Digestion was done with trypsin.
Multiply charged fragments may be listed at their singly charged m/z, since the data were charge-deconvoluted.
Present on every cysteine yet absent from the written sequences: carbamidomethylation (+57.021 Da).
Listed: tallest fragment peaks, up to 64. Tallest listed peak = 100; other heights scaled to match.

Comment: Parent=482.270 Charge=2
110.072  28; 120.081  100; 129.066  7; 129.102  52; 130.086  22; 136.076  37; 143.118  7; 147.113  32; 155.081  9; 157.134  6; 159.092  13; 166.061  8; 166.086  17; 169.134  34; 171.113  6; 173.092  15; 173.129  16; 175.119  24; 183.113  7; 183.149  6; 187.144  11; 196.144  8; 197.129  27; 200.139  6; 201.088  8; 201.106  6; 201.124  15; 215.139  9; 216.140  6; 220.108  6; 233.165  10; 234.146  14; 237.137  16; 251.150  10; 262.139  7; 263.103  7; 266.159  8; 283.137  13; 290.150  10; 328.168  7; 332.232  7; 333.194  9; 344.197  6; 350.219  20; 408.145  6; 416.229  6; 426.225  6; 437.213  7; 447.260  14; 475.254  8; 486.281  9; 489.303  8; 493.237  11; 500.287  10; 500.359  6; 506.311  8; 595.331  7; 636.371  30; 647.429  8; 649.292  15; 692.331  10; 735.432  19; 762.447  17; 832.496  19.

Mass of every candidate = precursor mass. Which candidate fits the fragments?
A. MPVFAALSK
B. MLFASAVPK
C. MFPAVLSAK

A, sequence MPVFAALSK.

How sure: near certain
Annotated peaks:
120.081: imm(F)
129.102: y1-H2O
147.113: y1
636.371: y6
130.086: y1-NH3
832.496: y8
735.432: y7
201.124: y4-NH3(2+)
234.146: y2
290.150: internal FAA
489.303: y5
328.168: b3
344.197: internal PVF
201.106: a2